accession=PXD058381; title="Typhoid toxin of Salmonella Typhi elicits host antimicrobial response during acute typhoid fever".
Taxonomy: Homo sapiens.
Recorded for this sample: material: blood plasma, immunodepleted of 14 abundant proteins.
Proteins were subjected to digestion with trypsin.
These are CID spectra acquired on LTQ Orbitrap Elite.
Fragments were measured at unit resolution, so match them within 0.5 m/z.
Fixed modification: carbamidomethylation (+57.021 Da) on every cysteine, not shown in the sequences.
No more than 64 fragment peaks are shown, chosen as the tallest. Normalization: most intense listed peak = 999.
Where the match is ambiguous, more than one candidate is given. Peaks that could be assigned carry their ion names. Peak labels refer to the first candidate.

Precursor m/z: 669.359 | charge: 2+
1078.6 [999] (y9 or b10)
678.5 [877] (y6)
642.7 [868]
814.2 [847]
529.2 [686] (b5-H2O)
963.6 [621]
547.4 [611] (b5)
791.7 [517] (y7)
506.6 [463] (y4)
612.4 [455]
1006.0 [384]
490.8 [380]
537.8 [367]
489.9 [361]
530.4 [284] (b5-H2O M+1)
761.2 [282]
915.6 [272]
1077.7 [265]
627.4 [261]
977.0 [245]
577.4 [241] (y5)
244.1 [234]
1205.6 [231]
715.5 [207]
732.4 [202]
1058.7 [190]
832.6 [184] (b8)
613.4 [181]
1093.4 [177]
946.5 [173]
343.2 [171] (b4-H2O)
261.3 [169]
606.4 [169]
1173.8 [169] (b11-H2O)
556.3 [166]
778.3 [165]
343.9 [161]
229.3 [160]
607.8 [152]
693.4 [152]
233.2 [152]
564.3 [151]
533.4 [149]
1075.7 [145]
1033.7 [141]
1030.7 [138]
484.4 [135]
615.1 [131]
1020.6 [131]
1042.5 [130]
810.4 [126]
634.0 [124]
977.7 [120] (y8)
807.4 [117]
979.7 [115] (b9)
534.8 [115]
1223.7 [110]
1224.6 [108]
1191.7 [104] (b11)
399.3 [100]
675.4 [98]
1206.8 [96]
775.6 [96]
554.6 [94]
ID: [Formyl]-GSSTWLTAFVLK (50%); else GSST[Formyl]WLTAFVLK (25%); else GS[Formyl]STWLTAFVLK (5%); else GSS[Formyl]TWLTAFVLK (5%)
Protein match: Complement C4-B (C4B, P0C0L5)
Residues: 1073-1084